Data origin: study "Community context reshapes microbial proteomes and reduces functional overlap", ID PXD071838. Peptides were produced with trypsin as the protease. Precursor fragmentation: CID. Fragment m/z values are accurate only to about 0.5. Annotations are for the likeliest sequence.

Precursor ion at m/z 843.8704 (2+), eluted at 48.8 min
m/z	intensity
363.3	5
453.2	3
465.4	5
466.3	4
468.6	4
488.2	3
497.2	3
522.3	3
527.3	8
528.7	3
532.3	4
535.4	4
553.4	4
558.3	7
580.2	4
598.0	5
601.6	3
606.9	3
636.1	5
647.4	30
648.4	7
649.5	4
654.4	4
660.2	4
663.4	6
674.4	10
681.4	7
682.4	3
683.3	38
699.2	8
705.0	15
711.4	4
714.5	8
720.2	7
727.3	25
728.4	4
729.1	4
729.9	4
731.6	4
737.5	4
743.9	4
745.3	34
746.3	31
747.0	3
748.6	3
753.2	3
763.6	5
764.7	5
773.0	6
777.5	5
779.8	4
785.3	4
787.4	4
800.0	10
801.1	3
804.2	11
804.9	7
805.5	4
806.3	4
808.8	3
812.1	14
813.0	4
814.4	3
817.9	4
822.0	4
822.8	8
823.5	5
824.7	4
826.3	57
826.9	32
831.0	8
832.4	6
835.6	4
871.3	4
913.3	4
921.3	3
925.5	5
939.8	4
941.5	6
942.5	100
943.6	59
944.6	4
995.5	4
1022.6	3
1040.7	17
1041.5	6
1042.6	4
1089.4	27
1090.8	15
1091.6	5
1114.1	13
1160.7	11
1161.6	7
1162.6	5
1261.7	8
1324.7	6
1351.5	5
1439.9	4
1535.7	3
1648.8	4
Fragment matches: 532.3 (y(4)), 647.4 (y(5)), 942.5 (y(8)), 1089.4 (y(9)), 1160.7 (y(10)), 1261.7 (y(11)), 705.0 (y(12)++), 527.3 (b(4)), 745.3 (b(6)), 941.5 (b(8)), 1040.7 (b(9)), 925.5 (y(8)-NH3), 580.2 (b(5)-H2O), 727.3 (b(6)-H2O), 1022.6 (b(9)-H2O), 648.4 (y(5) isotope), 943.6 (y(8) isotope), 1041.5 (b(9) isotope), 1161.6 (y(10) isotope)
Call: YDFTAM[Oxidation]PVVDNENR 0.90
Formula: C72H107N19O26S
Monoisotopic mass: 1685.7355 Da
Share of listed intensity explained: 41%
Species: Butyrivibrio fibrisolvens
Precursor neutral mass: 1685.726 Da
Order taken from the database: Y1-D2, P7-V8, N11-R14